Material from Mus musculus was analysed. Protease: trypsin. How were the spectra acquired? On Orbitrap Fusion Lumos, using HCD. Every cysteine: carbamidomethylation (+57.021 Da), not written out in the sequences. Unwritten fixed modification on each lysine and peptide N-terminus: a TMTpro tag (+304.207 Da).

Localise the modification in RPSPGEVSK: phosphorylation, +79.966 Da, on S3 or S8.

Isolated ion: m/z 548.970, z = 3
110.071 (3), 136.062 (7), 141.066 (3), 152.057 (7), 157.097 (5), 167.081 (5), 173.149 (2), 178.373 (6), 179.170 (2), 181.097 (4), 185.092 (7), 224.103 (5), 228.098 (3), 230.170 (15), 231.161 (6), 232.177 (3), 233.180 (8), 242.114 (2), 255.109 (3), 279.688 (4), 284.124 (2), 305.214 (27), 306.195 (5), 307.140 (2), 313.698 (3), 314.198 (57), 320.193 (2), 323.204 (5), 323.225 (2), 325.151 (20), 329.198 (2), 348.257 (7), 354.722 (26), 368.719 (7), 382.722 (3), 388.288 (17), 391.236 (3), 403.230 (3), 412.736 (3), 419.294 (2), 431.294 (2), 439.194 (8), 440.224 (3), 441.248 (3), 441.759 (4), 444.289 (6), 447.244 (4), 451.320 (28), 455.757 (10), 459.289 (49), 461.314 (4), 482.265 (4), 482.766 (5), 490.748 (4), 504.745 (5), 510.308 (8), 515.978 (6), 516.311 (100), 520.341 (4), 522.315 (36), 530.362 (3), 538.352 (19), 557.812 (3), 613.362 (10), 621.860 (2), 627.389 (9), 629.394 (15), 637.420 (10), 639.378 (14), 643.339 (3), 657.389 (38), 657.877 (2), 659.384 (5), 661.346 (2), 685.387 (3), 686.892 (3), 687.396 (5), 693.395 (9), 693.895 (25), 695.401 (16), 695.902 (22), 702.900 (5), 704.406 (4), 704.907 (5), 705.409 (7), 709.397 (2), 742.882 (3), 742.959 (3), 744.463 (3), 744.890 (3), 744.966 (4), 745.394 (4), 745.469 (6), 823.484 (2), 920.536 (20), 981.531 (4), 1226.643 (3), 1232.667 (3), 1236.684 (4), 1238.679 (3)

Judged by y2 at 538.352, y3 at 637.420 and y6 at 920.536, the fit is to S3 and not to S8. RPS(ph)PGEVSK, modified at S3.

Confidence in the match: 99%
Fragment matches:
ion	m/z
b1(2+)	231.161
b2(2+)	279.688
int PGE	284.124
whole tag	305.214
b3-H3PO4(2+)	314.198
b5-H3PO4(2+)	391.236
b5(2+)	440.224
y1	451.320
b6-H3PO4(2+)	455.757
b1	461.314
b6(2+)	504.745
precursor-H3PO4(3+)	516.311
y2-H2O	520.341
y2	538.352
b3-H3PO4	627.389
y3	637.420
y5	823.484
y6	920.536